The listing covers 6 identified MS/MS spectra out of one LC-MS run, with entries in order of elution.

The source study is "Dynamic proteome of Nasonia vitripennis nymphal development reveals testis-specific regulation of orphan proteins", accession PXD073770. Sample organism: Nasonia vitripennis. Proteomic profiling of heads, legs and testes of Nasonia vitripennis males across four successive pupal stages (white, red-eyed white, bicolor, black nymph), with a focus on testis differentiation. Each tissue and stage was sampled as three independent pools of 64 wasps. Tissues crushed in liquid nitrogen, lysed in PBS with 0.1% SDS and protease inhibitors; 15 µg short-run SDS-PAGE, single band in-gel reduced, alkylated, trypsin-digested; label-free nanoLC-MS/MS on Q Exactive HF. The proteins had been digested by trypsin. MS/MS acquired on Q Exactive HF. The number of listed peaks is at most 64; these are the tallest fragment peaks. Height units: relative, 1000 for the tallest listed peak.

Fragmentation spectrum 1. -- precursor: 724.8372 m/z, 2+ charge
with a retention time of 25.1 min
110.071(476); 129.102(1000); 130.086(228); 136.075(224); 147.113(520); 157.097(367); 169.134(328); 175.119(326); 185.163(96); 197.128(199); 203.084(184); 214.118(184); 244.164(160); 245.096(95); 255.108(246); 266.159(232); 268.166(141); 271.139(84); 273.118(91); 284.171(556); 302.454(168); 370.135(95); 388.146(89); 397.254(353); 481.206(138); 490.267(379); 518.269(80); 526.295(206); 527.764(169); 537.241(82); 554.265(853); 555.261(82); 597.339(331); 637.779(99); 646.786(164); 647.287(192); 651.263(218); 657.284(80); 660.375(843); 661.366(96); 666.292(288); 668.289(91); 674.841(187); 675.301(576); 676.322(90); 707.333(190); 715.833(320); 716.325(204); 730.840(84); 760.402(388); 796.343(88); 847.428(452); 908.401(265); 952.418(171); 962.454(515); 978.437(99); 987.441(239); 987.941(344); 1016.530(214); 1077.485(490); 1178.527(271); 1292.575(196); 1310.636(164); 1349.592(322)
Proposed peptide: VGGGTDDSYAELHK (99%)
Monoisotopic mass: 1447.6579 Da; Protein match: ubiquitinyl hydrolase 1 (100118027, A0A7M7G4C3)
Fragment annotation:
imm. H	110.071
a2	129.102
y1-NH3	130.086
imm. Y	136.075
y1	147.113
b2	157.097
b3	214.118
y2-H2O	266.159
b4	271.139
internal-GGGT	273.118
y2	284.171
y3	397.254
y4	526.295
y5	597.339
y12-H2O++	637.779
y12++	646.786
y12++ M+1	647.287
y13-H2O++	666.292
y13++	675.301
precursor-H2O++	715.833
precursor-NH3++	716.325
y6	760.402
y7	847.428
y8	962.454
y9	1077.485
y10	1178.527
y12	1292.575
y13	1349.592

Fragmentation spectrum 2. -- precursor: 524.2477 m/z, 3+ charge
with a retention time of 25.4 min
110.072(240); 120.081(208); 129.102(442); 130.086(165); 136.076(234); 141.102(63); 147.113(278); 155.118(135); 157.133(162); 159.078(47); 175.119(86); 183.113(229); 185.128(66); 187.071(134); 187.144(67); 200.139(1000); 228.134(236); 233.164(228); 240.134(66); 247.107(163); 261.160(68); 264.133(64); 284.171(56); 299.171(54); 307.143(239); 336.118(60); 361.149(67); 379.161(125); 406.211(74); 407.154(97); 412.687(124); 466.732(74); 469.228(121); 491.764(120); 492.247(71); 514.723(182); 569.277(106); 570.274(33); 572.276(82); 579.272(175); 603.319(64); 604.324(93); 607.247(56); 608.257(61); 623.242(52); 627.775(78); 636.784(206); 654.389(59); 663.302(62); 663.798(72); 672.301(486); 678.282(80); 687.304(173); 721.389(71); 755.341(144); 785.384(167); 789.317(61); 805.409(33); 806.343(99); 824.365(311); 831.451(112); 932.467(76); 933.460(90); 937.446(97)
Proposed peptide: NLADGYIHDSNSHK (99%)
Monoisotopic mass: 1569.7172 Da; Protein match: Ebony (100679908, A0A7M7GEG5)
Fragment annotation:
imm. H	110.072
y1-H2O	129.102
y1-NH3	130.086
imm. Y	136.076
y1	147.113
internal-LA-CO	157.133
internal-AD-CO	159.078
internal-LA	185.128
internal-AD	187.071
a2	200.139
b2	228.134
y2	284.171
b3	299.171
internal-DGY	336.118
internal-ADGY	407.154
y7++	412.687
y8++	469.228
y5	572.276
y10++	579.272
y11-H2O++	627.775
y11++	636.784
y12-H2O++	663.302
y12-H2O++ M+1	663.798
y12++	672.301
y6	687.304
y7	824.365
y8	937.446

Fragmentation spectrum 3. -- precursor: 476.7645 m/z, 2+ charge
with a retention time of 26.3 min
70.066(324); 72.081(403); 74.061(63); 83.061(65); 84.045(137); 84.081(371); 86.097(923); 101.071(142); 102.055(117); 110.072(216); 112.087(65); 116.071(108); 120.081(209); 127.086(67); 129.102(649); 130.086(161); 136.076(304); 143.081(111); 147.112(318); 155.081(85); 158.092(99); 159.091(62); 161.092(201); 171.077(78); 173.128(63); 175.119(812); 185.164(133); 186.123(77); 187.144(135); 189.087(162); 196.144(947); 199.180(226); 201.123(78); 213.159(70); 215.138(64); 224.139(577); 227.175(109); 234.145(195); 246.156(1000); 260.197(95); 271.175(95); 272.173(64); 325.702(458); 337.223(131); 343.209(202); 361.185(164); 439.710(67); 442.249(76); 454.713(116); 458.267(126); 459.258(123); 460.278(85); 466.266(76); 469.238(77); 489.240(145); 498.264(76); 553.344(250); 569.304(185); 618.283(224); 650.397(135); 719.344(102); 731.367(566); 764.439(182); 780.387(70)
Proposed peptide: STGGPPIPAR (99%)
Monoisotopic mass: 951.5138 Da
Fragment annotation:
imm. P	70.066
imm. T	74.061
imm. L/I	86.097
imm. R-NH3	112.087
y1-NH3	158.092
a2	161.092
b2-H2O	171.077
y1	175.119
b2	189.087
y2	246.156
y6++	325.702
y3	343.209
y5	553.344
y6	650.397
y8	764.439

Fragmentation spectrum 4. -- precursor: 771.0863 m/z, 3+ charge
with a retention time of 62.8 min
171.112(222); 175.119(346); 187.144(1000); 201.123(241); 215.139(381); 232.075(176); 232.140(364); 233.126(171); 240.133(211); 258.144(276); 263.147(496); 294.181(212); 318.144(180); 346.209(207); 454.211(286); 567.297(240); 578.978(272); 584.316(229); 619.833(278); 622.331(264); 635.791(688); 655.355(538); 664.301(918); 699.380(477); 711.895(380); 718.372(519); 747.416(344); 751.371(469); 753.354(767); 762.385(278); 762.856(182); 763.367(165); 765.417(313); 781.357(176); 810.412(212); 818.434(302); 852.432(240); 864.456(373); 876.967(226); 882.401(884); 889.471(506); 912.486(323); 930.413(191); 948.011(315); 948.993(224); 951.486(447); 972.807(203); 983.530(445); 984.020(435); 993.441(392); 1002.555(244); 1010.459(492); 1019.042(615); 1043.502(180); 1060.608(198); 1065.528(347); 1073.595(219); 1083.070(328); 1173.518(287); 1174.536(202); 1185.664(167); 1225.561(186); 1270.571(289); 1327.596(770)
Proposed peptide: RRPDGTIVNSAAAIASTAAAAAQK (99%)
Monoisotopic mass: 2310.2404 Da; Protein match: RNA helicase (100124197, A0A7M7IVC4)
Fragment annotation:
y2-NH3	258.144
b4++	263.147
y3	346.209
b11++	584.316
b12++	619.833
b13++	655.355
b14++	711.895
b15++	747.416
precursor-NH3+++	765.417
y9	818.434
b18++	876.967
y10	889.471
b19++	912.486
b20++	948.011
y21++	951.486
b21++	983.530
y11	1002.555
b22++	1019.042
y12	1073.595
b23++	1083.070

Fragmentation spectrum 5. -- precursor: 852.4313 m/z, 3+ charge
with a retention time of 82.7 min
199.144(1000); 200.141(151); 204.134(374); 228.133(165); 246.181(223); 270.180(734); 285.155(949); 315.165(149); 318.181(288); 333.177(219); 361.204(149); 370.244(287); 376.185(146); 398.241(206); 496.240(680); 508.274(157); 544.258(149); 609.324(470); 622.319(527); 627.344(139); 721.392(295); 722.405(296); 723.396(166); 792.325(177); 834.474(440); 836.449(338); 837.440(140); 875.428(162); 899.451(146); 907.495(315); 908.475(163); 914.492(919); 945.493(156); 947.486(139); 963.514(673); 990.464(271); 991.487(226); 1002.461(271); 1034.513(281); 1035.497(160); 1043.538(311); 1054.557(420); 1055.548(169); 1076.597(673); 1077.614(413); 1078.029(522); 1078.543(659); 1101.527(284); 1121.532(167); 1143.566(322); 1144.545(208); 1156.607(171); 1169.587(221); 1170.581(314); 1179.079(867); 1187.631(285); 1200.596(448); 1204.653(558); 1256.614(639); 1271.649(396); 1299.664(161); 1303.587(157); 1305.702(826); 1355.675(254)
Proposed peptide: VVAMSSSGRDPIVSDFANLLYEGK (99%)
Monoisotopic mass: 2554.2737 Da; Protein match: Rieske domain-containing protein (A0A7M7H9V1)
Fragment annotation:
b2	199.144
internal-NL-CO	200.141
y2	204.134
internal-NL	228.133
b3	270.180
y3-H2O	315.165
y3	333.177
y4	496.240
b11++	544.258
y5	609.324
y6	722.405
y7	836.449
b9	875.428
y8	907.495
y17++	947.486
b10	990.464
y19++	1034.513
y9	1054.557
y20++	1078.029
y21++	1143.566
y10	1169.587
y22-NH3++	1170.581
y22++	1179.079
b12	1200.596
y11	1256.614
b13	1299.664
y12	1355.675
Likely interfering peptide: AVFIDLEPTVVDEVR, 2+, precursor 851.46. Ions: b3 318.181, y8 914.492, y9 1043.538, y11 1271.649

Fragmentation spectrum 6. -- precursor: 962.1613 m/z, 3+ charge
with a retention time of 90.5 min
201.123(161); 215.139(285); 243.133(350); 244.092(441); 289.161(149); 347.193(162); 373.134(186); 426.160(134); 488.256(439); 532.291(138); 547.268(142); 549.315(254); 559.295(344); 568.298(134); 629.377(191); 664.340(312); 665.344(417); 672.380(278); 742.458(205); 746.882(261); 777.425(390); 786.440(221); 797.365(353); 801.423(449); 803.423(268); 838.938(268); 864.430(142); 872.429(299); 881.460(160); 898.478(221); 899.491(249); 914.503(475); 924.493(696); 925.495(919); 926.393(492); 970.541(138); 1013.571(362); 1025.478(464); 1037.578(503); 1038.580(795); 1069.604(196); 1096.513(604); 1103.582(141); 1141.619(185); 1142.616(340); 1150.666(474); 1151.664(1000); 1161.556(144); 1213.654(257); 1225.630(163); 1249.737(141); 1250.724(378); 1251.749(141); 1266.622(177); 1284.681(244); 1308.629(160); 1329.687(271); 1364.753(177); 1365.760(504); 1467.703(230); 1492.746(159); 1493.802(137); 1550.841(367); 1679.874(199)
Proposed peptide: TVNFLLQDPIPDGGQWDM[Oxidation]VLNLINR (90%)
Monoisotopic mass: 2883.4589 Da; Protein match: Bleomycin hydrolase (100117484, A0A7M7H9Q7)
Fragment annotation:
b2	201.123
y2	289.161
y5	629.377
y6	742.458
y15++	872.429
y9	1103.582
b10	1141.619
Likely interfering peptide: DQEGQDVLLFIDNIFR, 2+, precursor 961.49. Ions: b2 244.092, b3 373.134, y4 549.315, y5 664.340, y6 777.425, y7 924.493, y8 1037.578, y9 1150.666, y11 1364.753